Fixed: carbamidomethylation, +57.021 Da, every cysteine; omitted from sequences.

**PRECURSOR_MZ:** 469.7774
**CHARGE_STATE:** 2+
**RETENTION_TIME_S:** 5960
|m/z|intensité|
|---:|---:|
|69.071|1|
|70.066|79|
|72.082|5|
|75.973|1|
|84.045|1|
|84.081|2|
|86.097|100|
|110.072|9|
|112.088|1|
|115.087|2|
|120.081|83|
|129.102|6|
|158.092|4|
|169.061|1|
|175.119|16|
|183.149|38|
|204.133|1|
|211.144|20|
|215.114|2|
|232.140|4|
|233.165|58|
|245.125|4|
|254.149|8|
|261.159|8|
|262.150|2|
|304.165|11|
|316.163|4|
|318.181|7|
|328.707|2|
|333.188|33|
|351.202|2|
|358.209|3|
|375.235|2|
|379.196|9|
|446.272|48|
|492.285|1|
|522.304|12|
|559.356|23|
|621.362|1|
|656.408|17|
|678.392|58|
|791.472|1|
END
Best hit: FIGVFLSR [99%]
Modified residues: none | Chemical formula: C46H71N11O10 | Error: +1.8 ppm | Share of listed intensity explained: 54% | Bond coverage: 7 of 7 | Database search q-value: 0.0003 | Measured neutral mass: 937.540 Da | Stretches of unproven order: none
Ion assignments: [(86.10, "immonium L/I"), (120.08, "immonium F"), (233.17, "a2"), (678.39, "y6"), (175.12, "y1"), (522.30, "y4"), (304.17, "int. GVF"), (261.16, "b2"), (318.18, "b3"), (72.08, "immonium V"), (158.09, "y1-NH3"), (245.13, "y2-NH3"), (358.21, "y3-NH3"), (375.24, "y3"), (262.15, "y2"), (791.47, "y7"), (112.09, "immonium R-NH3")]

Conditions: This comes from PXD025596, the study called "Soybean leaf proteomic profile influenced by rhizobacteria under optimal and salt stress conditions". Sample origin: Glycine max. Sample conditions: material: leaf; setting: growth chamber, vermiculite; time: 28 days after planting. The protein sample was treated with trypsin for digestion. Note that the instrument was Q Exactive HF.